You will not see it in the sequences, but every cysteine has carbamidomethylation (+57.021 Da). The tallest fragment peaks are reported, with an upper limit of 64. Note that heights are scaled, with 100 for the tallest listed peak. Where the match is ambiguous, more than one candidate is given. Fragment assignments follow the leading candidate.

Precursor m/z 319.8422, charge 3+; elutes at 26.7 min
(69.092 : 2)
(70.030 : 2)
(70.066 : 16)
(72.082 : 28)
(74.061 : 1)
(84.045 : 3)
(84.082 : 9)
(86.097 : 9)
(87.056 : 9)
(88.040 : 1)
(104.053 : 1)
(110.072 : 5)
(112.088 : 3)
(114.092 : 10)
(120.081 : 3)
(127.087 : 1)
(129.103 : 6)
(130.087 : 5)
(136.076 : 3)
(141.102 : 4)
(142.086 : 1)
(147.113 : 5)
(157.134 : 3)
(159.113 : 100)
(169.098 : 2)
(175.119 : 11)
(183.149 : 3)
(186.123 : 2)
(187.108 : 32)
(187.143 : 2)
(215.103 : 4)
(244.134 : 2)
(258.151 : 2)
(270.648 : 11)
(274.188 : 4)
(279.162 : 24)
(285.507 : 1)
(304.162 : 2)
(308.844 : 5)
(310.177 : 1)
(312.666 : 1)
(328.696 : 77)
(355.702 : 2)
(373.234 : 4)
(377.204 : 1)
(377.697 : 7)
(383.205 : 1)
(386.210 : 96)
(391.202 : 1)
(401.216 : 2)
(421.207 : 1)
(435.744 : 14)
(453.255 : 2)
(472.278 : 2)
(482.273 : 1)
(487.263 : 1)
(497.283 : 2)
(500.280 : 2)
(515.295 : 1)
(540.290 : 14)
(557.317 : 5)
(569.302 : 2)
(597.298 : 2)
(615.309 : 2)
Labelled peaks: [(175.119, "y1 +R"), (304.162, "y2 +E"), (557.317, "y4 +PR"), (279.162, "y4++"), (328.696, "y5++ +V"), (386.210, "y6++ +D"), (435.744, "y7++ +V"), (187.108, "b2 +SV"), (540.290, "y4-NH3"), (270.648, "y4-NH3++"), (377.204, "y6-H2O++"), (377.697, "y6-NH3++"), (169.098, "b2-H2O"), (159.113, "a2"), (215.103, "VD internal"), (383.205, "PRE internal"), (482.273, "VPRE internal"), (70.066, "imm P"), (72.082, "imm V"), (84.045, "imm E-H2O"), (88.040, "imm D"), (112.088, "imm R-NH3")]
Shortlist:
- SVDVPRER (99%)
Elemental formula: C39H68N14O14 | Calculated mass: 956.5039 Da | Error: +0.9 ppm | Backbone bonds with an ion: 6 of 7 | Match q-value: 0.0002 | Source protein: Isoamyl acetate-hydrolyzing esterase 1 homolog (Iah1, Q9DB29) | Organism: Mus musculus | Precursor neutral mass: 956.505 Da | Residues whose order the peaks leave open: P5-R6

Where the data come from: The sample is from Mus musculus. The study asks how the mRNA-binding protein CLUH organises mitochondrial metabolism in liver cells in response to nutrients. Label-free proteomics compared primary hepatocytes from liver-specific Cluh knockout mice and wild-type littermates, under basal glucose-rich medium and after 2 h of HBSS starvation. Proteins extracted in 4% SDS, acetone precipitated, reduced/alkylated, LysC/trypsin digested, SDB-RPS StageTip desalted; Easy nLC 1000 with 50 cm C18 column, 240 min gradient, Q Exactive Plus DDA top10 HCD; MaxQuant LFQ. Experimental condition: material: primary hepatocytes; genotype: liver-specific Cluh knockout. Digestion of the proteins employed trypsin. Peptides were fragmented with HCD.